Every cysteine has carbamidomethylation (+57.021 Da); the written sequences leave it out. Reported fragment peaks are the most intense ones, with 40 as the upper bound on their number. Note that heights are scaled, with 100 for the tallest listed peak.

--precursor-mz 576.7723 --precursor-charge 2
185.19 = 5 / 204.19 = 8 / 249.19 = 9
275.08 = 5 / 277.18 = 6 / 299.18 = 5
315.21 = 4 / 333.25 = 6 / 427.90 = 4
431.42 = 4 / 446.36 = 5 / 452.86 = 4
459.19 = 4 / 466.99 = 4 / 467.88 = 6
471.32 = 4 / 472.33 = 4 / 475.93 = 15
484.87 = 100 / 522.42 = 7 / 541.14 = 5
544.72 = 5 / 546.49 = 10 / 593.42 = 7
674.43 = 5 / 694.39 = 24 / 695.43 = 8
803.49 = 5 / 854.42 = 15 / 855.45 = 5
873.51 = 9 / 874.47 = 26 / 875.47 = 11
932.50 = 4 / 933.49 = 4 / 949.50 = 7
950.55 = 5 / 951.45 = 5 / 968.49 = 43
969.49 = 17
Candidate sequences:
* AINCTM[Oxidation]LEGK | high, 99%
Monoisotopic mass: 1151.5315 Da; Mass error: -1.2 ppm; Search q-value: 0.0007; Protein match: Small ribosomal subunit protein uS7 (rpsG, Q601W7); Location: 26-35; Species: Mesomycoplasma hyopneumoniae; Observed mass: 1151.530 Da; Order not fixed by the main ion series: A1-I2, G9-K10
Labelled peaks: {"y(2) +GK": 204.19, "y(3) +E": 333.25, "y(4) +L": 446.36, "y(5) +M[Oxidation]": 593.42, "y(6) +T": 694.39, "y(7) +C": 854.42, "y(7)^2": 427.90, "y(8) +N": 968.49, "y(8)^2": 484.87, "b(2) +AI": 185.19, "b(3) +N": 299.18, "b(4) +C": 459.19, "b(8)": 949.50, "y(3)-18": 315.21, "y(8)-18^2": 475.93, "b(7)-17": 803.49, "b(8)-17": 932.50, "y(6) isotope": 695.43, "y(7) isotope": 855.45, "y(8) isotope": 969.49}

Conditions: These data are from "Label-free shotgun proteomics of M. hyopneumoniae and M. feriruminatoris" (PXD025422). Organisms in this study: Mesomycoplasma hyopneumoniae 232 and Mycoplasma feriruminatoris. Sample details: strain: 232; material: cells; medium: Hayflick medium without glucose with 0.5% sodium pyruvate; time: 48 h growth. Protein cleavage by trypsin. Setup: LTQ Orbitrap Velos, CID. Low-resolution MS/MS; allow 0.5 m/z on fragment masses.